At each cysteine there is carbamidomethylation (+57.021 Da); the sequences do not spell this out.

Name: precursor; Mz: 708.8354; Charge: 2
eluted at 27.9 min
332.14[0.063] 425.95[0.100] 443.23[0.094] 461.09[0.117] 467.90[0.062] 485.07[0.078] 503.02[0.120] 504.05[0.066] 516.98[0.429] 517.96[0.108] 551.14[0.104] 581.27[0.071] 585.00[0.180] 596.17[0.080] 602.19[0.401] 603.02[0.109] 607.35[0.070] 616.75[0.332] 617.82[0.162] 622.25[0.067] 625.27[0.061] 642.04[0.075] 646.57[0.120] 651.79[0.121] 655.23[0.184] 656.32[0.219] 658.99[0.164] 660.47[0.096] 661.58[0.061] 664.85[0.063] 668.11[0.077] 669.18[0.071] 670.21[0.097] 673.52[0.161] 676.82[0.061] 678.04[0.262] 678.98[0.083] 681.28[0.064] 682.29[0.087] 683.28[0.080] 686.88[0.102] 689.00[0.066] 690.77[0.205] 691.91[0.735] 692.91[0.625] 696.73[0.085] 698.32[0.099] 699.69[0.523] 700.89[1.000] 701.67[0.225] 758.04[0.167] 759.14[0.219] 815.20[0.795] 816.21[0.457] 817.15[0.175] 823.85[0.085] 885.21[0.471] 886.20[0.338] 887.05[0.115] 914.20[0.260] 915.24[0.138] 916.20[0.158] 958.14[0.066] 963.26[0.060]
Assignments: {"332.14": "y3 +NAK", "461.09": "y4 +E", "758.04": "y7 +PSI", "815.20": "y8 +G", "914.20": "y9 +V", "503.02": "b5", "602.19": "b6 +V", "658.99": "b7 +G", "485.07": "b5-H2O", "585.00": "b6-NH3", "642.04": "b7-NH3", "699.69": "p-H2O++", "603.02": "b6 iso1", "816.21": "y8 iso1", "915.24": "y9 iso1"}
Candidate peptides:
* GDSNEVGPSIENAK - 0.90
PTMs: none
Formula: C57H93N17O25
Monoisotopic mass: 1415.6529 Da
Explained intensity: 30%
Cleavages seen: 5 of 13
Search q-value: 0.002

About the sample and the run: Proteolysis: trypsin. The fragmentation method was CID. MS2 resolution: low (0.5 m/z tolerance).